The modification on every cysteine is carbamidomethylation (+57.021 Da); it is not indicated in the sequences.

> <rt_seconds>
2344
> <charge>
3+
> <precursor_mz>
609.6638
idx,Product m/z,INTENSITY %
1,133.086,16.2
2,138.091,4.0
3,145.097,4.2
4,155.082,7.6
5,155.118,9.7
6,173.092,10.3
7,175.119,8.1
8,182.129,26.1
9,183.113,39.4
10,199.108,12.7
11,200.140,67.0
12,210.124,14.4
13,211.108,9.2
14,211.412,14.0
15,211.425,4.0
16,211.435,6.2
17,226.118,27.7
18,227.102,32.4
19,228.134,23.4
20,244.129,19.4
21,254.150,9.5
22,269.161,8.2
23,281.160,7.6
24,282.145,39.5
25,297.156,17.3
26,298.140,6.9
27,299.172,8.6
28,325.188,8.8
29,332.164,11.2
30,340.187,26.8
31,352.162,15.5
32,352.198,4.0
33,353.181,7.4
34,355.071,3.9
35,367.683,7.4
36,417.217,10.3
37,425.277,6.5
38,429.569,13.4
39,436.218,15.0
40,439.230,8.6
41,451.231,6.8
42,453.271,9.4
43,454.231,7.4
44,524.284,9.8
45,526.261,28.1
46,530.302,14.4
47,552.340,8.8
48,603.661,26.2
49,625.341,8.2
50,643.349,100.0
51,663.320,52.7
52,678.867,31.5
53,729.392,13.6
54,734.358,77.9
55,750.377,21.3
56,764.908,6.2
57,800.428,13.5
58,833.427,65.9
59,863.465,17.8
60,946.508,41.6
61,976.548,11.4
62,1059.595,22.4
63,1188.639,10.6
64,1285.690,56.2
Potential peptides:
1. QVAATAPELLVAHSYTR, 99%
Calculated monoisotopic mass: 1825.9686 Da; Error: +0.5 ppm; Share of listed intensity explained: 81%; Cleavages seen: 14 of 16; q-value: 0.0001; Protein's organism: Synechocystis sp.; Neutral mass: 1825.970 Da; Order taken from the database: Q1-V2, Y15-T16
Interpreted peaks: int. AT-CO (145.097); int. AT-H2O (155.082); int. AT (173.092); y1 (175.119); int. PE-CO (199.108); a2 (200.140); b2-H2O (210.124); b2-NH3 (211.108); int. AAT-H2O (226.118); int. PE (227.102); b2 (228.134); int. AAT (244.129); b3-H2O (281.160); b3-NH3 (282.145); int. APE (298.140); b3 (299.172); y5^2+ (332.164); int. PEL (340.187); b4-H2O (352.198); b4-NH3 (353.181); y6^2+ (367.683); y7^2+ (417.217); y3 (439.230); int. PELL (453.271); b5-NH3 (454.231); b6-H2O (524.284); y4 (526.261); y9^2+ (530.302); int. PELLV (552.340); precursor-H2O^3+ (603.661); y11^2+ (643.349); y5 (663.320); y12^2+ (678.867); y13^2+ (729.392); y6 (734.358); b8-H2O (750.377); y14^2+ (764.908); y15^2+ (800.428); y7 (833.427); b9-H2O (863.465); y8 (946.508); b10-H2O (976.548); y9 (1059.595); y10 (1188.639); y11 (1285.690)

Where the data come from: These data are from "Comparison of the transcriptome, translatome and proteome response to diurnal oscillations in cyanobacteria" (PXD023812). The analysed material came from Synechocystis sp. PCC 6803 substr. GT-I. Conditions of this sample: strain: PCC 6803 substrain GT-I; material: cells; medium: BG-11; setting: turbidostat photobioreactor, artificial day-night light regime, 7% CO2. Proteins were subjected to digestion with trypsin. The spectra come from Q Exactive HF, and fragmentation was by HCD.